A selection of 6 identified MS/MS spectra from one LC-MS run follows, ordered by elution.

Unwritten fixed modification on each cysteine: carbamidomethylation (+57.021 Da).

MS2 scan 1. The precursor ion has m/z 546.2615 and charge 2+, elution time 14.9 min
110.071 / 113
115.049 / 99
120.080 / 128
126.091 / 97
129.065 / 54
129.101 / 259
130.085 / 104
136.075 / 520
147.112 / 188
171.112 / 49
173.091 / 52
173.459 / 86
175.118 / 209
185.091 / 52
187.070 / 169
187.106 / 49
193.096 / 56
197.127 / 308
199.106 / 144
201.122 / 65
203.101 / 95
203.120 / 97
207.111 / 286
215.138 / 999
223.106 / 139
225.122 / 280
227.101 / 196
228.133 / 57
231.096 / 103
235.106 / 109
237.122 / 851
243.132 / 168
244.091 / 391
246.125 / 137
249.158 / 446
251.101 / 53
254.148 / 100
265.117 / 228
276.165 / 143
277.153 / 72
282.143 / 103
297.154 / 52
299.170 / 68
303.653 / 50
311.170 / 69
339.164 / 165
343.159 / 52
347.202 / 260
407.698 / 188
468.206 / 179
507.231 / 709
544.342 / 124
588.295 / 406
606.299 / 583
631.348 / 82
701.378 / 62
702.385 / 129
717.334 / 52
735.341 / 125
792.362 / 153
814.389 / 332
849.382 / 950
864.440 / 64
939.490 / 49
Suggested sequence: ELGGEVCATR (confidence 0.99)
Modified residues: only the fixed ones | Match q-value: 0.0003
Fragment matches: 115.049 [int. GG], 171.112 [int. LG], 173.091 [int. AT], 175.118 [y1], 187.070 [int. GE], 215.138 [a2], 225.122 [b2-H2O], 228.133 [int. LGG], 243.132 [b2], 244.091 [int. GGE], 276.165 [y2], 282.143 [b3-H2O], 303.653 [y5 2+], 339.164 [b4-H2O], 343.159 [int. GGEV], 347.202 [y3], 468.206 [b5-H2O], 507.231 [y4], 606.299 [y5], 717.334 [y6-H2O], 735.341 [y6], 792.362 [y7], 849.382 [y8]

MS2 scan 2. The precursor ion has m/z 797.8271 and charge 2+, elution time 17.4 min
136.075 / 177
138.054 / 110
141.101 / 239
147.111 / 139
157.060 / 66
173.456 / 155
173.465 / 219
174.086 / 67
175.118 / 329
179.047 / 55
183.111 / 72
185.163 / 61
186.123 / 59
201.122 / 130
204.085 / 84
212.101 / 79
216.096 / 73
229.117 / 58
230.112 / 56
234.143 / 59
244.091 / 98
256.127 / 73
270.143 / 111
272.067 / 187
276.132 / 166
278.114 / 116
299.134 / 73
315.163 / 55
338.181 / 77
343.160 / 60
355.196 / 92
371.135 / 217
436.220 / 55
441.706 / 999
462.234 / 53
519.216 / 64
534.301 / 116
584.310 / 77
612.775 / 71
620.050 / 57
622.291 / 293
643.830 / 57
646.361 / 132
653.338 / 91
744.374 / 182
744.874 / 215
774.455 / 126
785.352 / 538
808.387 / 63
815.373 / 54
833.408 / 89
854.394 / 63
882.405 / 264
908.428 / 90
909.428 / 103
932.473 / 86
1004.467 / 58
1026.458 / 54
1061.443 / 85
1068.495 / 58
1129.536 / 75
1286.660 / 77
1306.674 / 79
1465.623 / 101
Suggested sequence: (pyro)-QCVYDMCAHKGDK (confidence 0.90)
Modified residues: cyclisation to pyroglutamate on the N-terminus | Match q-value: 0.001
Fragment matches: 136.075 [Y immonium], 147.111 [y1], 272.067 [b2], 371.135 [b3], 584.310 [y5], 815.373 [y7], 1061.443 [y9]

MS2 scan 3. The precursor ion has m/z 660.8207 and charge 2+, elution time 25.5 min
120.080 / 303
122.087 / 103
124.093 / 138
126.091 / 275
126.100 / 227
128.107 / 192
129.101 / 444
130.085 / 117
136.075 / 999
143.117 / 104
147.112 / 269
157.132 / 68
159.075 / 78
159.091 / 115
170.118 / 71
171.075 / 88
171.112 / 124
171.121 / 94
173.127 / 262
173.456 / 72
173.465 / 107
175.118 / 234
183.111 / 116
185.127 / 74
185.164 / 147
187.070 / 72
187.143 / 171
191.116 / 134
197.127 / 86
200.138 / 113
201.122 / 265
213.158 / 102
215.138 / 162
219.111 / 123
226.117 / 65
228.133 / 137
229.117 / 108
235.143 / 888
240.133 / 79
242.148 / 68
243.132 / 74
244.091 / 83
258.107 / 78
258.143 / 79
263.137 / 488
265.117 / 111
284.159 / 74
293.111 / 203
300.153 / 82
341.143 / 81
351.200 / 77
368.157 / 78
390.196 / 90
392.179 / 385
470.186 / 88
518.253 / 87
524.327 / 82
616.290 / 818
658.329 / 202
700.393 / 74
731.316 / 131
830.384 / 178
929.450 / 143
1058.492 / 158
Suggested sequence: VYEVVDPENEK (confidence 0.99)
Modified residues: none | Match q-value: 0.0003
Fragment matches: 129.101 [y1-H2O], 130.085 [y1-NH3], 136.075 [Y immonium], 147.112 [y1], 201.122 [int. EV-CO], 229.117 [int. EV], 235.143 [a2], 244.091 [int. EN], 258.143 [y2-H2O], 263.137 [b2], 265.117 [int. YE-CO], 293.111 [int. YE], 341.143 [int. PEN], 390.196 [y3], 392.179 [b3], 470.186 [int. PENE], 616.290 [y5], 731.316 [y6], 830.384 [y7], 929.450 [y8], 1058.492 [y9]

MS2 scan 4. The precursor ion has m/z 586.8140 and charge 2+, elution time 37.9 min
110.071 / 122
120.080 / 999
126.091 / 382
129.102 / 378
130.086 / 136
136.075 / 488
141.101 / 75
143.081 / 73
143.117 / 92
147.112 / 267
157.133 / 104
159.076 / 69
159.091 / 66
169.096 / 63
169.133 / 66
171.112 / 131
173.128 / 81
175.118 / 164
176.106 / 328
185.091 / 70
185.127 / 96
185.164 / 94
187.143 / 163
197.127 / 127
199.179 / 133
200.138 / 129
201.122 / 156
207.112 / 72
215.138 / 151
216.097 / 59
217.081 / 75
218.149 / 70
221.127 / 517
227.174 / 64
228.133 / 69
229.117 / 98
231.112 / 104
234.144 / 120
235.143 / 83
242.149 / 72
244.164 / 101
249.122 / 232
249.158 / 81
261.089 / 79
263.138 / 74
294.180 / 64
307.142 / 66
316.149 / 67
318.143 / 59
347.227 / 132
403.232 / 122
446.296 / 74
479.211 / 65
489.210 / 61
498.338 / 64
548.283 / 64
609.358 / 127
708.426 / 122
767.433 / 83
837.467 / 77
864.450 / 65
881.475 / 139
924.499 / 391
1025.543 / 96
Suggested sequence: FTSEVYVLSK (confidence 0.99)
Modified residues: none | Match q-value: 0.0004
Fragment matches: 120.080 [F immonium], 129.102 [y1-H2O], 130.086 [y1-NH3], 136.075 [Y immonium], 147.112 [y1], 173.128 [int. LS-CO], 201.122 [int. LS], 217.081 [int. SE], 221.127 [a2], 229.117 [int. EV], 231.112 [b2-H2O], 234.144 [y2], 235.143 [int. VY-CO], 249.122 [b2], 263.138 [int. VY], 316.149 [int. SEV], 318.143 [b3-H2O], 347.227 [y3], 446.296 [y4], 479.211 [int. SEVY], 609.358 [y5], 708.426 [y6], 837.467 [y7], 924.499 [y8], 1025.543 [y9]

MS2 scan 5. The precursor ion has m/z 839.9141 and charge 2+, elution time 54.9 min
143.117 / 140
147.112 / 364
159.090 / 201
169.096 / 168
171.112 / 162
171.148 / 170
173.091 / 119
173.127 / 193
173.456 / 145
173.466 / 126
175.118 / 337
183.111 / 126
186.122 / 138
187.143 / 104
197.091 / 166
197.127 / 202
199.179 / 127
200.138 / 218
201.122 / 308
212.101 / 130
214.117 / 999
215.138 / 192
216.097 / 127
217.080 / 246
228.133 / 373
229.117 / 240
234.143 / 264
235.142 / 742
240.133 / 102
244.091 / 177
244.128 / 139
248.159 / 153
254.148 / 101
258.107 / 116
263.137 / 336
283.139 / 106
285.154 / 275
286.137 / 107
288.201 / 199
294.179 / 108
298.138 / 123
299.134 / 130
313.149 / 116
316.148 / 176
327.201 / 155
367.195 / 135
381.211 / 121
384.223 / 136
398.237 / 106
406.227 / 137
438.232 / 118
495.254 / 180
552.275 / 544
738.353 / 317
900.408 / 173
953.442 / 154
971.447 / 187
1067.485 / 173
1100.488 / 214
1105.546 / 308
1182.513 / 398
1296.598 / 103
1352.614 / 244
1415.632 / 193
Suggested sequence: VNLGLDNNTWGGGFSK (confidence 0.99)
Modified residues: none | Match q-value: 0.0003
Fragment matches: 147.112 [y1], 159.090 [W immonium], 186.122 [a2], 197.091 [b2-NH3], 214.117 [b2], 234.143 [y2], 285.154 [int. NLG], 286.137 [int. GLD], 327.201 [b3], 367.195 [b4-NH3], 381.211 [y3], 384.223 [b4], 398.237 [int. NLGL], 438.232 [y4], 495.254 [y5], 552.275 [y6], 738.353 [y7], 953.442 [y9], 1067.485 [y10], 1182.513 [y11], 1352.614 [y13]

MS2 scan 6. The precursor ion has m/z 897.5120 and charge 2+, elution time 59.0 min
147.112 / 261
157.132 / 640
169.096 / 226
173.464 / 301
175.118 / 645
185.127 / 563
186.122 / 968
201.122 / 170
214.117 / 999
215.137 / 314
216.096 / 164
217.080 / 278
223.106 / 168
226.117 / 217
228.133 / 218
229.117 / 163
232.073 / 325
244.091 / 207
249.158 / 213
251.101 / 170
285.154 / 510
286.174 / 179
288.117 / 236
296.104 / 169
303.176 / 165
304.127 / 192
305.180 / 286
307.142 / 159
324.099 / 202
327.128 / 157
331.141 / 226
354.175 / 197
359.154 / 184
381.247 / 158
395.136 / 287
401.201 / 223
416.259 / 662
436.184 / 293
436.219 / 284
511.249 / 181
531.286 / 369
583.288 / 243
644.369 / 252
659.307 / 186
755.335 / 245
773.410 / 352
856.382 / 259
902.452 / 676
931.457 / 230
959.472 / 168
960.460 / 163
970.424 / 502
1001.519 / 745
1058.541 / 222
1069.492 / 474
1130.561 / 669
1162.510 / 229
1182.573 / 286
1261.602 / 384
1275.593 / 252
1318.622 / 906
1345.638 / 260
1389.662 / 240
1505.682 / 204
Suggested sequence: KNPLGLIVALDENQAAK (confidence 0.90)
Modified residues: none | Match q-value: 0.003
Fragment matches: 147.112 [y1], 201.122 [y2-NH3], 226.117 [b2-NH3], 436.219 [y8-NH3 2+], 531.286 [y5], 959.472 [y9], 1058.541 [y10]

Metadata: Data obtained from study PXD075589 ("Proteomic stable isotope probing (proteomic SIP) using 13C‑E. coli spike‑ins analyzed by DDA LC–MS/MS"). Sample details: organism: mouse gut microbiome with Escherichia coli spike-in; material: feces peptides spiked with E. coli peptides; treatment: 13C-labeled E. coli peptide spike-in; dose: 50 atom% 13C. The digest was prepared with trypsin. Setup: Orbitrap Fusion, HCD.